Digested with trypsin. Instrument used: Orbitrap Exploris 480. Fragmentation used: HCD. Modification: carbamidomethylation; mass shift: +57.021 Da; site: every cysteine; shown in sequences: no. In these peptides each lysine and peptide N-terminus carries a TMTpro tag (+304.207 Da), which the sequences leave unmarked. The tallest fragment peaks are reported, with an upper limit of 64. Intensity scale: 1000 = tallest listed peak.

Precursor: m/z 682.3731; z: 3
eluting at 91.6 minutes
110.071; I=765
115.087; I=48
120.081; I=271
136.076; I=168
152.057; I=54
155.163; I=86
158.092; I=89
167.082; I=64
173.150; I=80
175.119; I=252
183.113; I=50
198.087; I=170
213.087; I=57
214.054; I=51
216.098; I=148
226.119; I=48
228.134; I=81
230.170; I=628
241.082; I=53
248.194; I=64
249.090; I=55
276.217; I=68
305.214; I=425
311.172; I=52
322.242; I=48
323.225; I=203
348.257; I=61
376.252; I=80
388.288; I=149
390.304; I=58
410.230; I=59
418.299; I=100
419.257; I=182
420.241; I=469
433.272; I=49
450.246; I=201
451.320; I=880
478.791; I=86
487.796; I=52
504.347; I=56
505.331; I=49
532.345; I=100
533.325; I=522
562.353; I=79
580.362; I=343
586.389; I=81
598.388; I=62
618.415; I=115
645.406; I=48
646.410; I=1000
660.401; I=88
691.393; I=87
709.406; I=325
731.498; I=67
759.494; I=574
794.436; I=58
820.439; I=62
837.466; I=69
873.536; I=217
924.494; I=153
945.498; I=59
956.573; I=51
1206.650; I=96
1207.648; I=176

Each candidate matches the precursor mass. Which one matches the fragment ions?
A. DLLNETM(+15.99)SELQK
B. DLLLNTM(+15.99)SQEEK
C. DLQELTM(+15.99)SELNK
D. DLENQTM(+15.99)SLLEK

B
Count the b and y ions that match: 4 for A, 10 for B, 3 for C and 4 for D.

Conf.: 99%
Labelled peaks:
ion	m/z
int NT-H2O	198.087
int NT	216.098
int LN	228.134
int TM(+15.99)	249.090
intact tag	305.214
y4-H2O^2	410.230
b1	420.241
y1	451.320
a2	505.331
b2	533.325
y2-H2O	562.353
y2	580.362
a3	618.415
b3	646.410
y3-H2O	691.393
y3	709.406
a4	731.498
b4	759.494
y4-NH3	820.439
y4	837.466
b5	873.536
y5	924.494
b6-H2O	956.573